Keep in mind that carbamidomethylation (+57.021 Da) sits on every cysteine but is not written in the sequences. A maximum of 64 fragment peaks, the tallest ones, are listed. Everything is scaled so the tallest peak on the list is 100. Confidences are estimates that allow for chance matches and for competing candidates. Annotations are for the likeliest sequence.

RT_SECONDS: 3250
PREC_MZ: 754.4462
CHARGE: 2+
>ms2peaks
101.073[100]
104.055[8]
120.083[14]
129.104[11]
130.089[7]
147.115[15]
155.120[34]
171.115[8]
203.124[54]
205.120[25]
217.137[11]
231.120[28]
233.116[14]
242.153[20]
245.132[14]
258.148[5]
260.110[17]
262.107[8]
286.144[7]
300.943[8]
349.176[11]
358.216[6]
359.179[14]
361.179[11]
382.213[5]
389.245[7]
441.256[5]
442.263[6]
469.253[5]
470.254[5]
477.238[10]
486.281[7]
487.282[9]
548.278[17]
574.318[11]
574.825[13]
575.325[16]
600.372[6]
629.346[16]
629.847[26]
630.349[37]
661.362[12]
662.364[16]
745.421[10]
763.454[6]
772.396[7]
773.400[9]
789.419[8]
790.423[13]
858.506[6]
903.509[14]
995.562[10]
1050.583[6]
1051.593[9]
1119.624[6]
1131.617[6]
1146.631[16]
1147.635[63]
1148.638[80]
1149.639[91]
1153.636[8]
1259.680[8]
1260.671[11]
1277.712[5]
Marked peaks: Q immonium = 101.073, b3 = 242.153, y1 = 147.115, y1-H2O = 129.104, y8 = 995.562, y6 = 745.421, b2 = 171.115, y10 = 1153.636, y3 = 389.245, y1-NH3 = 130.089, y7 = 858.506, b11 = 1119.624, b8 = 763.454, y2-H2O = 258.148
Call: LGALSAHLLQDLEK
Conf.: 90%
Runners-up: n/a
PTMs: none
Theoretical neutral mass: 1506.8406 Da
Explained intensity: 21%
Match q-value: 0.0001
Protein match: DNA topoisomerase 4 subunit A (parC, A0A1D2L5Y2)
Location: 126-139
Protein's organism: Brochothrix thermosphacta
Looks chimeric with: VMQPFLQLAQSDK (2+, m/z 752.91): b2 = 231.120, y3 = 349.176, b3 = 359.179, y4 = 477.238, y5 = 548.278, y6 = 661.362, y7 = 789.419, y10 = 1146.631

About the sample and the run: Sample details: material: bacterial cells; medium: meat simulation medium; time: exponential growth phase. The protease used was trypsin. Spectra were recorded on Q Exactive HF-X using HCD fragmentation.